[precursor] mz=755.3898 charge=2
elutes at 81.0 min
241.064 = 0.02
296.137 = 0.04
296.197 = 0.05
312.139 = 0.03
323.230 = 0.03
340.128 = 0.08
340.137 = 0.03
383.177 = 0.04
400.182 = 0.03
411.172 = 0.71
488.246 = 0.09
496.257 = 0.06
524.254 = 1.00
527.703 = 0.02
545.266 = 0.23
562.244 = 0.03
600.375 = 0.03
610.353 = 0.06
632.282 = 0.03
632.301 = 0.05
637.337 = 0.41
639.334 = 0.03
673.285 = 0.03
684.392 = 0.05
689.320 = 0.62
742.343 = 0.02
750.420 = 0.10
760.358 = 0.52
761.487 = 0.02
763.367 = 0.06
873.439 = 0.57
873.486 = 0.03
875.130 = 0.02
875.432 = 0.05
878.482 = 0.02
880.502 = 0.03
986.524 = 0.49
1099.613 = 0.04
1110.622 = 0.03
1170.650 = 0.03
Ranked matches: {"C[+39.9949]PVALIIAGSGPTDR": "35%", "C[+39.9949]PVALLIAGSGPTDR": "35%"}
Mass alone cannot separate the I and L versions.
Observed mass: 1508.765 Da
Annotation, taking the likeliest candidate: {"b2+": 241.06, "a3+": 312.14, "b3+": 340.13, "a4+": 383.18, "b4+": 411.17, "y4+": 488.25, "a5+": 496.26, "b5+": 524.25, "y5+": 545.27, "y6+": 632.30, "b6+": 637.34, "y7+": 689.32, "y8-H2O+": 742.34, "b7+": 750.42, "y8+": 760.36, "y9+": 873.44, "b9+": 878.48, "y10+": 986.52, "y11+": 1099.61, "y12+": 1170.65}

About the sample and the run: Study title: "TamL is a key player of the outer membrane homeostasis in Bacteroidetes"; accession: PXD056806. Biological source: Flavobacterium johnsoniae. The sample: medium: CYE medium. Proteins were proteolysed with trypsin. Note that the instrument was timsTOF Pro.